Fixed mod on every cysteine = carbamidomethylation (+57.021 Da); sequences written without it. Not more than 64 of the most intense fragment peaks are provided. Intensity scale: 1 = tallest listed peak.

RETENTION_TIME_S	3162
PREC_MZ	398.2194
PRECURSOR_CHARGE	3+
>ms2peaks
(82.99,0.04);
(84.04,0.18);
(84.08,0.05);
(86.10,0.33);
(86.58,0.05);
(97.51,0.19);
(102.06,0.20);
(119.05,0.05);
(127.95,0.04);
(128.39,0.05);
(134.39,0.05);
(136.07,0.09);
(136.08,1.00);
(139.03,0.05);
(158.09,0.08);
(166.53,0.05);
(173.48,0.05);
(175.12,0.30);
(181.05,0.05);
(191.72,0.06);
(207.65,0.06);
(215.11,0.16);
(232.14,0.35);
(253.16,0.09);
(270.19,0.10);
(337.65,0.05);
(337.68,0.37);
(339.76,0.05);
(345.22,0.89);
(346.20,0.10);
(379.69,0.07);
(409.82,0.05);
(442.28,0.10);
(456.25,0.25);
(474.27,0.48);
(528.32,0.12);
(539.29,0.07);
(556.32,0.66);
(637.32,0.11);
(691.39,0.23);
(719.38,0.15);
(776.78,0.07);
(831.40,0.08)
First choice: LRATNYEIGR [99%]
Molecular formula: C51H85N17O16; Calculated mass: 1191.6360 Da; Cleavages seen: 7 of 9; Precursor neutral mass: 1191.636 Da; Residues whose order the peaks leave open: L1-R2, A3-T4
Fragment matches:
imm(Y)	136.08
y(3)	345.22
b(5)	556.32
y(4)	474.27
y(2)	232.14
imm(L/I)	86.10
y(1)	175.12
y(4)-H2O	456.25
a(6)	691.39
imm(E)	102.06
imm(E-H2O)	84.04
y(2)-NH3	215.11
b(6)	719.38
a(5)	528.32
y(5)	637.32
b(4)	442.28
b(2)	270.19
b(2)-NH3	253.16
y(1)-NH3	158.09
b(7)-NH3	831.40
b(5)-NH3	539.29

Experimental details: Organisms in this study: Leishmania tarentolae and Trypanosoma cruzi cruzi. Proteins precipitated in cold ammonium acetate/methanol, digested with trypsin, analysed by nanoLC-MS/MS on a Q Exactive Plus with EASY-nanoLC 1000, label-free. Enzymatic digestion was performed using trypsin.